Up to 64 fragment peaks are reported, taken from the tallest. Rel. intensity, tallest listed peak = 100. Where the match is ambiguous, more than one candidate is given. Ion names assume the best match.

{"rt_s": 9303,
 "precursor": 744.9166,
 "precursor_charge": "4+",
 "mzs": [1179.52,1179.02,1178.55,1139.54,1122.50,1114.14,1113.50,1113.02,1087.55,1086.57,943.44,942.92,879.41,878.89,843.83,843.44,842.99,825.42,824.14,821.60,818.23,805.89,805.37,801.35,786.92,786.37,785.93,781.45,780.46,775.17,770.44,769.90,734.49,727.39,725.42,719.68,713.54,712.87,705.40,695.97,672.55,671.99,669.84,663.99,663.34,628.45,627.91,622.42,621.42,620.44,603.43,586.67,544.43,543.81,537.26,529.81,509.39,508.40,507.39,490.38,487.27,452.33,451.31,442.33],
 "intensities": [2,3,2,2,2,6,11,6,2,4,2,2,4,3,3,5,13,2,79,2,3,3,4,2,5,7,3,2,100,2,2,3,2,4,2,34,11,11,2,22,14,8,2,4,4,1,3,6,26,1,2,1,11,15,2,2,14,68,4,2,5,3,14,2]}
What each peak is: 442.33: b1 | 451.31: y1 | 452.33: y1 isotope | 487.27: b6²⁺ | 490.38: y2-H2O | 508.40: y2 | 509.39: y2 isotope | 543.81: b7²⁺ | 621.42: y3 | 622.42: y3 isotope | 627.91: b9²⁺ | 712.87: b11²⁺ | 719.68: y11²⁺ | 734.49: y4 | 769.90: b12²⁺ | 801.35: b4 | 805.37: b13²⁺ | 878.89: b14²⁺ | 1086.57: b7 | 1087.55: b7 isotope | 1113.50: b19-H2O²⁺ or b19-NH3²⁺
Match: [TMTpro]-HLVM[Oxidation]GDIPAAVNAFQEAASLLGK[TMTpro]
Confidence: secure, 99%
Also possible: none found
Modified residues: a TMTpro tag on the N-terminus, oxidation on M4 and a TMTpro tag on K23 | Formula: C121[13C]14H220N30[15N]4O38S | Calculated monoisotopic mass: 2975.6400 Da | Precursor mass error: -0.9 ppm | Share of listed intensity explained: 40% | Protein: Nuclear autoantigenic sperm protein (NASP, P49321) | Species: Homo sapiens

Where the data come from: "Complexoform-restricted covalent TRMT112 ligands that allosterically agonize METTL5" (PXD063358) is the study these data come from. Derived from Homo sapiens. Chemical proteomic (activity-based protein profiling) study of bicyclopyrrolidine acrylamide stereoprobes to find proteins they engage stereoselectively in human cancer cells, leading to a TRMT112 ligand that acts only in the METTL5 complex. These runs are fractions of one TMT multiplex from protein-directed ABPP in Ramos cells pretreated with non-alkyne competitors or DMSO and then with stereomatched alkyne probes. Experimental condition: strain: Ramos; material: cells; extract: streptavidin enrichment of probe-labelled proteins (protein-directed ABPP); method: TMT multiplex, MS3, Orbitrap; multiplexed conditions: DMSO or competitors FWG-1A, FWG-1B, FWG-2A, FWG-2B (50 µM, 3 h) followed by alkyne probes FWG-3A, FWG-3B, FWG-4A, FWG-4B (10 µM, 1 h); fraction: 10. Digestion was done with trypsin. Method used for fragmentation: CID. Fragment m/z values are accurate only to about 0.5.